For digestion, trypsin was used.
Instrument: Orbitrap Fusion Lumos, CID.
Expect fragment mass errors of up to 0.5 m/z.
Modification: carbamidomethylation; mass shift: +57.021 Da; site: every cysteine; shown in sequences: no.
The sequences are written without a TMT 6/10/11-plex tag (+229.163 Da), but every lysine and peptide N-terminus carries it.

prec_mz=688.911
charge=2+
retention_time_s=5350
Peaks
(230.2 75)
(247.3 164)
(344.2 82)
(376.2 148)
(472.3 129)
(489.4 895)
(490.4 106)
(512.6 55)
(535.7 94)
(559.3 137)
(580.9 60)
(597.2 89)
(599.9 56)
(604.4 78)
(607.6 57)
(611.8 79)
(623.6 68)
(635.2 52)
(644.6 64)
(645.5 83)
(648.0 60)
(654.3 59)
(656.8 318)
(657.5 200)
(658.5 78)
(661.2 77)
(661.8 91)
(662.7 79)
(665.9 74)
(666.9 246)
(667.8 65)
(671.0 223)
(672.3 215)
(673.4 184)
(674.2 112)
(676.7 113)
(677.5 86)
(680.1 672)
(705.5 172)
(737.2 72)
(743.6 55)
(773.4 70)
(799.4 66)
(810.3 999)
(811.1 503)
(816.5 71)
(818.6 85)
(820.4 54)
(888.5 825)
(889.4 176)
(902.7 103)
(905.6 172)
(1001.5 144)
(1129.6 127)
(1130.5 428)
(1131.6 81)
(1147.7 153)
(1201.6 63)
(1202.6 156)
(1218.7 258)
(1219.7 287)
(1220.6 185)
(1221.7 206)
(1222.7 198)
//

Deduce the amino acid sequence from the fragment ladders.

The 2+ precursor at m/z 688.911 corresponds to a neutral mass of 1375.807 Da.

The y-ion series, read from the C-terminus, with a start of 19.018 (water plus a proton):
y1 376.2: +357.2 = K(+229.16)
y2 489.4: +113.2 = L/I
y3 604.4: +115.0 = D
y4 705.5: +101.1 = T
y5 818.6: +113.1 = L/I
y6 905.6: +87.0 = S
Gap from the last y ion to MH+: 471.2 = possibly E + L/I, or N + Q, after taking off the terminal +229.16 (order not shown)

b series (read from the N-terminus; start 1.007, a proton):
b1 344.2: +343.2 = N with the terminal +229.16
b2 472.3: +128.1 = Q
b3 559.3: +87.0 = S
b4 672.3: +113.0 = L/I
b5 773.4: +101.1 = T
b6 888.5: +115.1 = D
b7 1001.5: +113.0 = L/I
From the last b ion up to MH+ less water: 357.3 = K(+229.16)

The sequence assigned to this spectrum is NQSITDLK, and its computed mass is 1375.808 Da. The masses do not tell L from I, so that choice is not read from the ladders.

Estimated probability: 99%
Matched peaks: 344.2: b1, 376.2: y1, 472.3: b2, 489.4: y2, 490.4: y2 13C, 559.3: b3, 604.4: y3, 654.3: b4-H2O, 672.3: b4, 680.1: p-H2O^2, 705.5: y4, 773.4: b5, 818.6: y5, 888.5: b6, 889.4: b6 13C, 905.6: y6, 1001.5: b7